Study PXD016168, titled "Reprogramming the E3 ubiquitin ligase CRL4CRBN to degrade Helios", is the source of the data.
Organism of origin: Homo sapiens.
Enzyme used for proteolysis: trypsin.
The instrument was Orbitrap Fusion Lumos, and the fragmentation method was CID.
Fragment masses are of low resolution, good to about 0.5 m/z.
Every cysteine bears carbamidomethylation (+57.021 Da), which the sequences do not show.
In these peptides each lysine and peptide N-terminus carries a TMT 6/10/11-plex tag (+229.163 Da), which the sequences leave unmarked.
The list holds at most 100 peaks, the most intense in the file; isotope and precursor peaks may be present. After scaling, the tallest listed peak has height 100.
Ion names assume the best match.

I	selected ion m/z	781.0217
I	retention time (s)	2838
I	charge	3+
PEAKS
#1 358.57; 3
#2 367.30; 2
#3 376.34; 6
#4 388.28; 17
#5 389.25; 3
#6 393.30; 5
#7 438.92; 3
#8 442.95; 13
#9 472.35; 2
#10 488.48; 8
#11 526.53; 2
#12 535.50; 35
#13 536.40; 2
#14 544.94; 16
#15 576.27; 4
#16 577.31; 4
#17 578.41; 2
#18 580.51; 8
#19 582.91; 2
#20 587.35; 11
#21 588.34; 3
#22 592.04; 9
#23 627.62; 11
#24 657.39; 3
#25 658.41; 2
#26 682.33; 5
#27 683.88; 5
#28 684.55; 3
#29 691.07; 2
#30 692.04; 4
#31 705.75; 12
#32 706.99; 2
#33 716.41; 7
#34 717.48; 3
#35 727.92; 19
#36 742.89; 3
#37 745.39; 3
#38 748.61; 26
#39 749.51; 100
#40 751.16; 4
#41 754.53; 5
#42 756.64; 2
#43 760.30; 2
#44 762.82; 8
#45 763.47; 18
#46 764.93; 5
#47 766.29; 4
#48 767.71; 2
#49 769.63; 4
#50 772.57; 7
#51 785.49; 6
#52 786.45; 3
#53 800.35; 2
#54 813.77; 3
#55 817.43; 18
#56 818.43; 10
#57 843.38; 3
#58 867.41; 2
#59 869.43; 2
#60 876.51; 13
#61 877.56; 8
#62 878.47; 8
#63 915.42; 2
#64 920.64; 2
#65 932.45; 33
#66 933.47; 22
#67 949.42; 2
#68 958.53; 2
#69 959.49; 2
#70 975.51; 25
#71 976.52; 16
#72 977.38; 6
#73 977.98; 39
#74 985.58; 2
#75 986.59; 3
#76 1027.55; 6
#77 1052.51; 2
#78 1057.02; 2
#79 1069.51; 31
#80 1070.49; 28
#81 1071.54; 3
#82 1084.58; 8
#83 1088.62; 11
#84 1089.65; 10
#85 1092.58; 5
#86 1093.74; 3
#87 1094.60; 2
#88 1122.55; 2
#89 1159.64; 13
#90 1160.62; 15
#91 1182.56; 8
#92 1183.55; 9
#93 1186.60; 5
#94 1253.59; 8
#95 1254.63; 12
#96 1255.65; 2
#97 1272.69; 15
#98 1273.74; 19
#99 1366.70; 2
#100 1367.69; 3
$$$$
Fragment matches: y3 388.28, y6 657.39, y7 817.43, y8 932.45, y9 1069.51, y9²⁺ 535.50, y10 1182.56, y10²⁺ 592.04, y11 1253.59, y11²⁺ 627.62, y12 1366.70, y12²⁺ 683.88, b2 472.35, b3 587.35, b4 716.41, b5 876.51, b6 975.51, b6²⁺ 488.48, b7 1088.62, b7²⁺ 544.94, b8 1159.64, b8²⁺ 580.51, b9 1272.69, b10²⁺ 705.75, y7-NH3 800.35, y8-NH3 915.42, b6-NH3 958.53, y3 13C 389.25, b3 13C 588.34, b4 13C 717.48, y7 13C 818.43, b5 13C 877.56, y8 13C 933.47, b6-NH3 13C 959.49, b6 13C 976.52
Top candidate: NQDECVIALHDCN(-nh3)GDVNR, 65%; or something unlisted, 35%